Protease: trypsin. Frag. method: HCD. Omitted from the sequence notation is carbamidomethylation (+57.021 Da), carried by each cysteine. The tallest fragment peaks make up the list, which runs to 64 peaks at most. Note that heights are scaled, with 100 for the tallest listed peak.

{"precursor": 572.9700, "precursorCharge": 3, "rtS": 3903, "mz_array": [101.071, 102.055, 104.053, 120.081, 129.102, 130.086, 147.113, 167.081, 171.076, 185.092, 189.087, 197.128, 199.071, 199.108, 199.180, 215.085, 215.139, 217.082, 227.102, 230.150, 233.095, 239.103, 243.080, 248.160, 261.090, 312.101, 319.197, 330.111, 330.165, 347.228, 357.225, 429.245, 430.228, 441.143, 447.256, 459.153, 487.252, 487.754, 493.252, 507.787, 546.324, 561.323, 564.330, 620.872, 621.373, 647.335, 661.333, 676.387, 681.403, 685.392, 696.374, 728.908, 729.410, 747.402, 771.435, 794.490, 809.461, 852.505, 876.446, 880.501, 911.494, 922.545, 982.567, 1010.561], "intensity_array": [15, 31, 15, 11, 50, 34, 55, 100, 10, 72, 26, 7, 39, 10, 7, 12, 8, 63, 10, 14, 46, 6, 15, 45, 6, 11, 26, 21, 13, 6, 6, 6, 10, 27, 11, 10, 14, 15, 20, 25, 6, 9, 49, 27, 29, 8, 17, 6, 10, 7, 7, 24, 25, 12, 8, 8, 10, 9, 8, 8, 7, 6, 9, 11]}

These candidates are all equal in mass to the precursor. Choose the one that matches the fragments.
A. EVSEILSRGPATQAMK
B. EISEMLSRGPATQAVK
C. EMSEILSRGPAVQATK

The answer is EMSEILSRGPAVQATK, option C.

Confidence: 0.99
Peak identities:
* 101.071 = imm Q
* 102.055 = a1
* 104.053 = imm M
* 129.102 = y1-H2O
* 130.086 = y1-NH3
* 147.113 = y1
* 189.087 = internal-SE-CO
* 199.071 = internal-SE-H2O
* 217.082 = internal-SE
* 230.150 = y2-H2O
* 233.095 = a2
* 243.080 = b2-H2O
* 248.160 = y2
* 261.090 = b2
* 319.197 = y3
* 330.111 = b3-H2O
* 330.165 = internal-SEI
* 357.225 = internal-LSR
* 429.245 = y4-H2O
* 430.228 = y4-NH3
* 447.256 = y4
* 459.153 = b4-H2O
* 507.787 = y10++
* 546.324 = y5
* 564.330 = y11++
* 620.872 = y12++
* 621.373 = y12++ 13C
* 676.387 = y13-H2O++
* 685.392 = y13++
* 728.908 = y14++
* 729.410 = y14++ 13C
* 771.435 = y8